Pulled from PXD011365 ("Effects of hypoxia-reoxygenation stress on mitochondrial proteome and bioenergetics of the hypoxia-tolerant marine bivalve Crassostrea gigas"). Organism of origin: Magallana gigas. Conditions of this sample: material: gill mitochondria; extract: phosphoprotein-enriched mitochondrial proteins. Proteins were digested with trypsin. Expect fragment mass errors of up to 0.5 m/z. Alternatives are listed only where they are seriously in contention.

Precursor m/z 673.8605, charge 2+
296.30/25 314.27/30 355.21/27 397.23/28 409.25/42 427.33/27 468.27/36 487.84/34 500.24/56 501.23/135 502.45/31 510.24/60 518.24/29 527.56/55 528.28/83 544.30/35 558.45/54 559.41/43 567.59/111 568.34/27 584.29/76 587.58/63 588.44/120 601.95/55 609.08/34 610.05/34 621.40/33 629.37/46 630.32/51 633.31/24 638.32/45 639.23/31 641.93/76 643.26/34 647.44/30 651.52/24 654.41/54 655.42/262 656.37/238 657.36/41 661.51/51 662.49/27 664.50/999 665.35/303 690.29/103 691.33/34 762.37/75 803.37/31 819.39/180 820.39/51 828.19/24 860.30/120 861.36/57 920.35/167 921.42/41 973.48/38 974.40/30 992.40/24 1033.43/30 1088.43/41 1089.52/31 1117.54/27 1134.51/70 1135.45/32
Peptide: VITITGSPENTSK
Probability: 90%
Calculated monoisotopic mass: 1345.7089 Da; Matched intensity: 43%; Backbone bonds with an ion: 5 of 12; Residues the ladder does not order: V1-I2, S7-K13
Peak identities: 762.37 (y7), 819.39 (y8), 920.35 (y9), 1033.43 (y10), 1134.51 (y11), 567.59 (y11^2), 314.27 (b3), 427.33 (b4), 528.28 (b5), 1117.54 (y11-NH3), 409.25 (b4-H2O), 510.24 (b5-H2O), 654.41 (b7-H2O), 500.24 (a5), 664.50 (precursor-H2O^2), 820.39 (y8 M+1), 921.42 (y9 M+1), 1135.45 (y11 M+1)